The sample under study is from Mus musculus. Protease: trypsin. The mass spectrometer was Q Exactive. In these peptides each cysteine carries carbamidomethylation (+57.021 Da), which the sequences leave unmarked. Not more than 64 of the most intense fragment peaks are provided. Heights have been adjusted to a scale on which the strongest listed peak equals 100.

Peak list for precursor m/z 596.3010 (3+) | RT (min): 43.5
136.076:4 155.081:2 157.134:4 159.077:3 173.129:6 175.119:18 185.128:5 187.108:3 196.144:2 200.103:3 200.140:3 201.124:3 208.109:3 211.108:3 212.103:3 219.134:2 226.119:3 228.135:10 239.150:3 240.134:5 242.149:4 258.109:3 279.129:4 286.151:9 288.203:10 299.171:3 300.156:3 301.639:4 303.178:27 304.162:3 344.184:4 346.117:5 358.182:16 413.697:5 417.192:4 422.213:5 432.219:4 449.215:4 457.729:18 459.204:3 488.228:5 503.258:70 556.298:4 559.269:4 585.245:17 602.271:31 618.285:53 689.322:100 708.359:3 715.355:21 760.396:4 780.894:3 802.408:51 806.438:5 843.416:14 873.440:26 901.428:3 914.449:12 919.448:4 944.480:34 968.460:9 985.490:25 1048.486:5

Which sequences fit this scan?
KQCANLQAAIADAEQR 0.99

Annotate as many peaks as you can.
[(175.119, "y1"), (303.178, "y2"), (432.219, "y3"), (503.258, "y4"), (618.285, "y5"), (689.322, "y6"), (802.408, "y7"), (873.440, "y8"), (944.480, "y9"), (417.192, "b3"), (488.228, "b4"), (602.271, "b5"), (301.639, "b5++"), (715.355, "b6"), (358.182, "b6++"), (843.416, "b7"), (422.213, "b7++"), (914.449, "b8"), (457.729, "b8++"), (985.490, "b9"), (286.151, "y2-NH3"), (239.150, "b2-H2O"), (240.134, "b2-NH3"), (585.245, "b5-NH3"), (413.697, "b7-NH3++"), (449.215, "b8-NH3++"), (968.460, "b9-NH3"), (157.134, "int(AI-CO)"), (185.128, "int(AI)"), (200.103, "int(QA)"), (200.140, "int(NL-CO)"), (228.135, "int(NL)"), (242.149, "int(LQ)"), (258.109, "int(EQ)"), (299.171, "int(ANL)"), (300.156, "int(IAD)"), (346.117, "int(CAN)"), (459.204, "int(CANL)")]

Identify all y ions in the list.
y1, y2, y3, y4, y5, y6, y7, y8 and y9.

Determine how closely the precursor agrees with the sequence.
Calculation gives m/z 596.3003, hence an error of +1.1 ppm.

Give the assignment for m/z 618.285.
m/z 618.285: y5, the last 5 residues (DAEQR), charge 1+.

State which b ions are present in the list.
b3, b4, b5, b6, b7, b8 and b9.